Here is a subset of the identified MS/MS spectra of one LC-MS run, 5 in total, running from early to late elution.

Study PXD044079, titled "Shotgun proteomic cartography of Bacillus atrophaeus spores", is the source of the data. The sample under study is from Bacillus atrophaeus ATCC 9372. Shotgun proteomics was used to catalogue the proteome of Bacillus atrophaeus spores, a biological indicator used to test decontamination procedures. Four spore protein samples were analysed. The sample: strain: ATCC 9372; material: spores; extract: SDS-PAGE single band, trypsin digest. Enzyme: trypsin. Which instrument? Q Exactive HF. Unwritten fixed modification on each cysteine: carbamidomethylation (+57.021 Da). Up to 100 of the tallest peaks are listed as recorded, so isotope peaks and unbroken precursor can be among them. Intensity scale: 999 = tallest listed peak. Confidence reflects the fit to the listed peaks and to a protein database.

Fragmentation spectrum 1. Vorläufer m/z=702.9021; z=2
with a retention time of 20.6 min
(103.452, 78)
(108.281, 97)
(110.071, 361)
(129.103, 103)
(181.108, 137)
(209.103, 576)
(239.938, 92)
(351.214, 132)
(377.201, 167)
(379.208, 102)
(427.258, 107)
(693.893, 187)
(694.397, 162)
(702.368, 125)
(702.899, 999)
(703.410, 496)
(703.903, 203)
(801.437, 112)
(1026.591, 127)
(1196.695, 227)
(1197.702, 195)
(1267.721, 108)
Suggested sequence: HAGLTAHIVKTEK 90%
Ions assigned:
377.201	y3
1026.591	y9
1196.695	y11
1267.721	y12
209.103	b2
379.208	b4
801.437	b8
129.103	y1-18
181.108	a2
351.214	a4
693.893	parent-18(2+)
702.899	parent(2+)
110.071	immonium H
694.397	parent-18(2+) 13C
1197.702	y11 13C

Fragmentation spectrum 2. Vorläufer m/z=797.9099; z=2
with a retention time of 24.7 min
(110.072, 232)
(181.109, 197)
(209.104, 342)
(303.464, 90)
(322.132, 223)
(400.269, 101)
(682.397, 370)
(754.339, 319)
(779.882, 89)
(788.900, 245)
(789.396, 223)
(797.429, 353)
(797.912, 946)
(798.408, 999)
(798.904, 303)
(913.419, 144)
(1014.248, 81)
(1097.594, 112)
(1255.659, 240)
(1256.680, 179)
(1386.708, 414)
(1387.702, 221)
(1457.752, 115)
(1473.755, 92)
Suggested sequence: HAMGTSTNIPANPKR 90%
Ions assigned:
400.269	y3
682.397	y6
1097.594	y10
1255.659	y12
1386.708	y13
1457.752	y14
209.104	b2
913.419	b9
322.132	b3-18
181.109	a2
788.900	parent-18(2+)
797.912	parent(2+)
110.072	immonium H
789.396	parent-18(2+) 13C
798.408	parent(2+) 13C
798.904	parent(2+) 13C2
1387.702	y13 13C

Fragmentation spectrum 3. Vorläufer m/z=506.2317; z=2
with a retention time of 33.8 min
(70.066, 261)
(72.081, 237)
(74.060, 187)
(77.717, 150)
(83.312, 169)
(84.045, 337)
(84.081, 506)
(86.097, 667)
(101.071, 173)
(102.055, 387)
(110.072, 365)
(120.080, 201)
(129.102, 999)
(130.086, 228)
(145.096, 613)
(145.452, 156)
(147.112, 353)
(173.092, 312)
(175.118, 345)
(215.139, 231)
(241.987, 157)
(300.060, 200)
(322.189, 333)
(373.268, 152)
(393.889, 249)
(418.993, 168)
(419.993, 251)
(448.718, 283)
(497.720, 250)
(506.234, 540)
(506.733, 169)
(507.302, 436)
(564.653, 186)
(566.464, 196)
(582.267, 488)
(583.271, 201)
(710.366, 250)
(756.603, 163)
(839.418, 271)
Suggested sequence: DGEKMEFR 99%
Ions assigned:
175.118	y1
322.189	y2
582.267	y4
710.366	y5
839.418	y6
448.718	y7(2+)
497.720	parent-17(2+)
506.234	parent(2+)
84.045	immonium E-18
84.081	immonium K-17
102.055	immonium E
120.080	immonium F
506.733	parent(2+) 13C
583.271	y4 13C

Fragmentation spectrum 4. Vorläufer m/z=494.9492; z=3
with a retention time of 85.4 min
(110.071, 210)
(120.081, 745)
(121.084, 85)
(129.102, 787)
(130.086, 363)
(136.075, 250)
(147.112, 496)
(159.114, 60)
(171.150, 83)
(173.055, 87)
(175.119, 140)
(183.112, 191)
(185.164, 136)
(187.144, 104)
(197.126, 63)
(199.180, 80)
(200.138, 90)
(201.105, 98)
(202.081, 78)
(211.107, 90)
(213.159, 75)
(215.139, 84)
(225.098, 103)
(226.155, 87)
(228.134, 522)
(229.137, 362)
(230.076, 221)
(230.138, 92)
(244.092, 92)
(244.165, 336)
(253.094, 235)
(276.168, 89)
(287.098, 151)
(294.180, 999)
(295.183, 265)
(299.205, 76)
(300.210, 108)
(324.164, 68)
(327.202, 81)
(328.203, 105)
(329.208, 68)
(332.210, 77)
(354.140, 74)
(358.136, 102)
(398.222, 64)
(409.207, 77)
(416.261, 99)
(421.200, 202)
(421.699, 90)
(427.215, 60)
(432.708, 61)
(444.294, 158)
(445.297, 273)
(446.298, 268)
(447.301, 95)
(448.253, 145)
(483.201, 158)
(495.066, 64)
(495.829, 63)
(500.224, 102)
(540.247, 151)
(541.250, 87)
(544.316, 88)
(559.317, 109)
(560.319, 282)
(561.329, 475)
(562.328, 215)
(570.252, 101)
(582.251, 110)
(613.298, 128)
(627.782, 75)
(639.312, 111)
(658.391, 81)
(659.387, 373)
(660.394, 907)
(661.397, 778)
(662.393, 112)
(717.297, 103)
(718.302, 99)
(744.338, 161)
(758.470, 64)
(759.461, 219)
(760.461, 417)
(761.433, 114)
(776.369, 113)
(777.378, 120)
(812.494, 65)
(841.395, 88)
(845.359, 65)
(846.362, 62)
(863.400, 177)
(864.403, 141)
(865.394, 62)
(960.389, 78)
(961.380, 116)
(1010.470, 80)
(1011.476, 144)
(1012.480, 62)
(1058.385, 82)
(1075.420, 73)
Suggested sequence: DHTIDKIVLGFPK 99%
Ions assigned:
147.112	y1
244.165	y2
448.253	y4
253.094	b2
354.140	b3
582.251	b5
129.102	y1-18
130.086	y1-17
226.155	y2-18
544.316	y5-17
225.098	a2
110.071	immonium H
120.081	immonium F
121.084	immonium F 13C
Another precursor seems to contribute: INDGAFSHVMDFK (3+, m/z 494.23): b2 228.134, y2 294.180, y3 409.207, y4 540.247, y5 639.312, y6 776.369, y7 863.400, y8 1010.470

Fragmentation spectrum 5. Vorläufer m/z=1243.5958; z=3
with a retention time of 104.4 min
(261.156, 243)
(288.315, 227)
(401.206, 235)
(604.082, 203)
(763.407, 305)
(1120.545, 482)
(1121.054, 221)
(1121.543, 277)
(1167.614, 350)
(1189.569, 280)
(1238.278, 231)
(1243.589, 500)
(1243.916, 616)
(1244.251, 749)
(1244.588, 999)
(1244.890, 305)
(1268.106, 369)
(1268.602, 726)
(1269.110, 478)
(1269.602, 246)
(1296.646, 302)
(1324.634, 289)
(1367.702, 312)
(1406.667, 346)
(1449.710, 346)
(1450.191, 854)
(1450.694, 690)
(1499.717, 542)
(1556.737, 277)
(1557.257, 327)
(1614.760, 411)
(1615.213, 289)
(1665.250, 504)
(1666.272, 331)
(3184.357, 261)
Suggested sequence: ADITTDDVSYISAHGTGTQANDKAESFAVNQLFNK 90%
Ions assigned:
261.156	y2
763.407	y6
1167.614	y10
1296.646	y11
1367.702	y12
1120.545	y21(2+)
1268.106	y24(2+)
1324.634	y25(2+)
1449.710	y27(2+)
1556.737	y29(2+)
401.206	b4
1243.589	parent(3+)
1121.054	y21(2+) 13C
1243.916	parent(3+) 13C
1244.251	parent(3+) 13C2
1244.588	parent(3+) 13C3
1268.602	y24(2+) 13C
1269.110	y24(2+) 13C2
1269.602	y24(2+) 13C3